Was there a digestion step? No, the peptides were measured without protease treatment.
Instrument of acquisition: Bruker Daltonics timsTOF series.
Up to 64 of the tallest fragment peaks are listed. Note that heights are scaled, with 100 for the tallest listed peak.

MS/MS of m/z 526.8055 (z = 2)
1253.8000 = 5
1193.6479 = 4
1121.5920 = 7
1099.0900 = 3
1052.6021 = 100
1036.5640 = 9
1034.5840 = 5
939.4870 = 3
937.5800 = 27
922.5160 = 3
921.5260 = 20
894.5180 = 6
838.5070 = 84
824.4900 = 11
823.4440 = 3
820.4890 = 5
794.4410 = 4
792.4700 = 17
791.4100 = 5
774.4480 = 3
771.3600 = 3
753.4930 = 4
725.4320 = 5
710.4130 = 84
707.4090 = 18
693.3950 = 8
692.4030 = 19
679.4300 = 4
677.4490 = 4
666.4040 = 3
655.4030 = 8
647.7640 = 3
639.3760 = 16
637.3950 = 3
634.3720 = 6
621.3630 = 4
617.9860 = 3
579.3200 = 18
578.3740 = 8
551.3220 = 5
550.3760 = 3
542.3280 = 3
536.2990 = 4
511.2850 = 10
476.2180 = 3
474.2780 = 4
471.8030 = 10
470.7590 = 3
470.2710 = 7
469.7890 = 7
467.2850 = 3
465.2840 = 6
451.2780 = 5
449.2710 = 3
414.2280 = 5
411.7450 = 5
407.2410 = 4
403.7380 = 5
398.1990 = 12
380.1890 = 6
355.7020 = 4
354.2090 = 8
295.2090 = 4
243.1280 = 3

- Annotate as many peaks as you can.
    243.13 y2-H2O
  355.70 y6++
  380.19 y3-H2O
  398.20 y3
  414.23 b4
  511.29 y4
  542.33 b5
  621.36 y5-H2O
  637.40 b6-H2O
  639.38 y5
  655.40 b6
  692.40 y6-H2O
  693.40 y6-NH3
  710.41 y6
  774.45 b7-H2O
  792.47 b7
  820.49 y7-H2O
  838.51 y7
  921.53 b8
  922.52 b8 M+1
  937.58 y8
  1052.60 precursor

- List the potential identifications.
  DVKAKLHEL
Probability: 99%

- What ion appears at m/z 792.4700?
  That peak, m/z 792.4700, is b7: the first 7 residues (DVKAKLH), charge 1+.

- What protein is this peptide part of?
  Spectrin alpha chain, non-erythrocytic 1 (SPTAN1, Q13813), residues 860 to 868.

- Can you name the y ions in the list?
  y3, y4, y5, y6, y7 and y8.